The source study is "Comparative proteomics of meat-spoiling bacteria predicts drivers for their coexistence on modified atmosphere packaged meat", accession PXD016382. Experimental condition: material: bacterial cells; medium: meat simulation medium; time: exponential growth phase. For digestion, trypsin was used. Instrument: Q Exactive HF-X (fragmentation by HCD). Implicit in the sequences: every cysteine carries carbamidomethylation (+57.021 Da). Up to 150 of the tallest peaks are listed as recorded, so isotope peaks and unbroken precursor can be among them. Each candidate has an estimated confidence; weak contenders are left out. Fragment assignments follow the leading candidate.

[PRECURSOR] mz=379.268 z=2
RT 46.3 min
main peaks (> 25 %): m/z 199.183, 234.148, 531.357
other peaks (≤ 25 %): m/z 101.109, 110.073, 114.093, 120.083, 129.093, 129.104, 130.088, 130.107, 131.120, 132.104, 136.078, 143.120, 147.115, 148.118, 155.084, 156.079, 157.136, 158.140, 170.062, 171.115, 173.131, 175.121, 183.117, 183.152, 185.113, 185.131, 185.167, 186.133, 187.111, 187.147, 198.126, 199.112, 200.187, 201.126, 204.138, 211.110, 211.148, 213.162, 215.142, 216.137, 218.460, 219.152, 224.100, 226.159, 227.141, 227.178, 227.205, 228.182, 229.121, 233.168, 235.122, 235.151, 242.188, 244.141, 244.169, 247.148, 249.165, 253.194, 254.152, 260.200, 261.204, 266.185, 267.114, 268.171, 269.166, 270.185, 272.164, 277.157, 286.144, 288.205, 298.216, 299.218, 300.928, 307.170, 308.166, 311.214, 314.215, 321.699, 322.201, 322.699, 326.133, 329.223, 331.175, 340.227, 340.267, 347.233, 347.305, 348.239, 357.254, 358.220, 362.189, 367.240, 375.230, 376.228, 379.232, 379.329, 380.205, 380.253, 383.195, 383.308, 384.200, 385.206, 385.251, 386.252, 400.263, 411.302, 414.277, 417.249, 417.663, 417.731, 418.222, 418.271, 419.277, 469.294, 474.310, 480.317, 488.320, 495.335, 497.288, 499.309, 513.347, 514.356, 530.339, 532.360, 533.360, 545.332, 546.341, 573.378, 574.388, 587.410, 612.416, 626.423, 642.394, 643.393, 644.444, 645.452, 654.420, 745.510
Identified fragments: imm K = 101.11 | y1-H2O = 129.10 | y1-NH3 = 130.09 | y1-H2O iso1 = 130.11 | y1 = 147.12 | y1 iso1 = 148.12 | internal LA-CO = 157.14 | internal LA-CO iso1 = 158.14 | internal LA = 185.13 | internal LA iso1 = 186.13 | a2 = 199.18 | a2 iso1 = 200.19 | y4-NH3²⁺ = 201.13 | y2-H2O = 216.14 | b2 = 227.18 | b2 iso1 = 228.18 | y2 = 234.15 | y2 iso1 = 235.15 | internal ALS-H2O = 254.15 | y5²⁺ = 266.19 | internal ALS = 272.16 | internal ILA = 298.22 | internal ILA iso1 = 299.22 | y6-NH3²⁺ = 314.22 | y3-H2O = 329.22 | b3 = 340.27 | y3 = 347.23 | y3 iso1 = 348.24 | a4 = 383.31 | internal LALS = 385.25 | internal LALS iso1 = 386.25 | y4-H2O = 400.26 | b4 = 411.30 | y4 = 418.27 | y4 iso1 = 419.28 | y5-H2O = 513.35 | y5 = 531.36 | y5 iso1 = 532.36 | y5 iso2 = 533.36 | y6 = 644.44 | y6 iso1 = 645.45
Candidate: LILALSK
Probability correct: 75%
Lower-ranked matches: ILIAISK, probability 25%
The I/L forms fit the peaks equally well.
Observed mass: 756.521 Da